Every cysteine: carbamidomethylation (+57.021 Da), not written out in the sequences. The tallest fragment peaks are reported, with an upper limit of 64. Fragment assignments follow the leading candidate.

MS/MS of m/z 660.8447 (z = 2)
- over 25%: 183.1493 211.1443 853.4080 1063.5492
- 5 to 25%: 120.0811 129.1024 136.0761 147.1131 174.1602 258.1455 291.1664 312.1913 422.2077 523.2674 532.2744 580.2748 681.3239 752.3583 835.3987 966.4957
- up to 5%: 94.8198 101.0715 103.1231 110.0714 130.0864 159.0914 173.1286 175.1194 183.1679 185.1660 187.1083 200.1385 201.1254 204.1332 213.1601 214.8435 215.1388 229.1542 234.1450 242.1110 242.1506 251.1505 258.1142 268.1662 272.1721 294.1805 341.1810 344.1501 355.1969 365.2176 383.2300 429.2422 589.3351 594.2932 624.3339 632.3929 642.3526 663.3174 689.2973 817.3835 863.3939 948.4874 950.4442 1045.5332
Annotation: y1 (147.1131) | y2 (234.1450) | y3 (291.1664) | y4 (422.2077) | y6 (580.2748) | y7 (681.3239) | y8 (752.3583) | y9 (853.4080) | y10 (966.4957) | y11 (1063.5492) | y11++ (532.2744) | b3 (258.1455) | b4 (355.1969) | y1-H2O (129.1024) | y1-NH3 (130.0864) | y7-H2O (663.3174) | y9-H2O (835.3987) | y10-H2O (948.4874) | y11-H2O (1045.5332) | y11-H2O++ (523.2674) | internal IP-CO (183.1493) | internal IP (211.1443) | internal IT (215.1388) | internal GIP (268.1662) | internal PIT-H2O (294.1805) | internal PIT (312.1913) | internal PITA (383.2300)
Interpretation: SGIPITATGTMGSK
Match confidence: confident
Calculated mass: 1319.6755 Da
Cleavages seen: 10 of 13
Protein match: Inosine-5'-monophosphate dehydrogenase 1 (Impdh1, P50096)
Position in protein: 140-153
Taxon: Mus musculus
Specificity: one end was not made by the enzyme

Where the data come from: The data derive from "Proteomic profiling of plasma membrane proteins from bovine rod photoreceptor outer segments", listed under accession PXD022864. The study covers Bos taurus and Mus musculus. Conditions of this sample: material: retina serial section; section number: 4. Proteolytic enzyme: trypsin. Spectra were recorded on Q Exactive HF using HCD fragmentation.